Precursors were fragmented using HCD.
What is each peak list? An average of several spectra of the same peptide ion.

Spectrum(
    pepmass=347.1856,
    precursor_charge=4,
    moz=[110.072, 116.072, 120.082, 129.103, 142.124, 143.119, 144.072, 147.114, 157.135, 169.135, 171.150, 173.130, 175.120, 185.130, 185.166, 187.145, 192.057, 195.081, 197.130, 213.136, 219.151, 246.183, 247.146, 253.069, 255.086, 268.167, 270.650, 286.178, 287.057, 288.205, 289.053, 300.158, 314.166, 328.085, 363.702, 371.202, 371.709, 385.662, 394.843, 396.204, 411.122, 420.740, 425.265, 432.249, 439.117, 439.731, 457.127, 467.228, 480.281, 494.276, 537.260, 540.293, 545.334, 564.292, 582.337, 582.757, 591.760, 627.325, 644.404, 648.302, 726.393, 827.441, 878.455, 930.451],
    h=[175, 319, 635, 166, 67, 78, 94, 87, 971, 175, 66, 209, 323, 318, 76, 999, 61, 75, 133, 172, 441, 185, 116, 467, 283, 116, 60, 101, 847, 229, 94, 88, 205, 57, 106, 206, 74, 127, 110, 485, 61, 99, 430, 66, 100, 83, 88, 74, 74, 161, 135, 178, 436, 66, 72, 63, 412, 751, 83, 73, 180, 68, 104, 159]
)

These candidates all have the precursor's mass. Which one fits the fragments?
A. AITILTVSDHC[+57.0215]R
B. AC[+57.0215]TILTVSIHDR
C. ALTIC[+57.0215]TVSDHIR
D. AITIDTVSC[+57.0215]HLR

It's C: ALTIC[+57.0215]TVSDHIR. Counting the matched b and y ions gives 3 for A, 8 for B, 13 for C and 6 for D.

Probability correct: 99%
Ions assigned: 110.07 is imm. H; 157.14 is a2; 175.12 is y1; 185.13 is b2; 213.14 is y3^2; 268.17 is b3-H2O; 270.65 is y4^2; 286.18 is b3; 288.21 is y2; 314.17 is y5^2; 363.70 is y6^2; 425.27 is y3; 540.29 is y4; 627.33 is y5; 726.39 is y6; 827.44 is y7